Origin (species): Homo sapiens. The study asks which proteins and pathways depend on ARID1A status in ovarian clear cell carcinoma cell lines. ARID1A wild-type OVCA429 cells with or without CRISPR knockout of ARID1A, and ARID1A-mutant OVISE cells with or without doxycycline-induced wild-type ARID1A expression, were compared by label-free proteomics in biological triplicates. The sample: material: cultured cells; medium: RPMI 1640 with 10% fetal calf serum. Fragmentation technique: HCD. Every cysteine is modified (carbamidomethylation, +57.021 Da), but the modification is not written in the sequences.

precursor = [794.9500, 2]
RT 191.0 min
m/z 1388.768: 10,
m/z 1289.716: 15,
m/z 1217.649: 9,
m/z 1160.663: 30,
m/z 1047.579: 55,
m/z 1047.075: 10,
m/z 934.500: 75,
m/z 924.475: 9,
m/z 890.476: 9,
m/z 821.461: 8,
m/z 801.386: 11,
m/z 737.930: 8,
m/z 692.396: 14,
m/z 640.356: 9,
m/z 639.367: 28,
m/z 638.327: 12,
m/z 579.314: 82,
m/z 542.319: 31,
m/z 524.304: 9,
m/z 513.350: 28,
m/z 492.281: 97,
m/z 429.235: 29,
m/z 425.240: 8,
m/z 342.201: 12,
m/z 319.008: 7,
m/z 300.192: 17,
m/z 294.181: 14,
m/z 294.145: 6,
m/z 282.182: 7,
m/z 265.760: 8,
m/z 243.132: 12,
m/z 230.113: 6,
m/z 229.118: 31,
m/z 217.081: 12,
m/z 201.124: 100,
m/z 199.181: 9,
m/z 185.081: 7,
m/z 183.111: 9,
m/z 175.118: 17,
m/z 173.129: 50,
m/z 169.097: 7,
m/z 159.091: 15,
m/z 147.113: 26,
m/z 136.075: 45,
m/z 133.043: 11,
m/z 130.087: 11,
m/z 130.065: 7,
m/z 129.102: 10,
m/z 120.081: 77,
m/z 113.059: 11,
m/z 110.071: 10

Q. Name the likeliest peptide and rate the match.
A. {"SLVELLNQISPTFK": "99%"}

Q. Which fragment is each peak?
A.
mz,ion
147.113,y(1)
294.181,y(2)
492.281,y(4)
579.314,y(5)
692.396,y(6)
934.500,y(8)
1047.579,y(9)
1160.663,y(10)
1289.716,y(11)
1388.768,y(12)
201.124,b(2)
300.192,b(3)
429.235,b(4)
542.319,b(5)
129.102,y(1)-H2O
130.087,y(1)-NH3
183.111,b(2)-H2O
282.182,b(3)-H2O
173.129,a(2)
229.118,int. VE
243.132,int. EL
342.201,int. LVE
120.081,immonium F

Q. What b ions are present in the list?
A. b2, b3, b4 and b5.

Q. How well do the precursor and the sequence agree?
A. Computed m/z 794.9509, giving -1.1 ppm error.

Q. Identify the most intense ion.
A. mz=201.124; ion=b(2); description=the first 2 residues (SL), charge 1+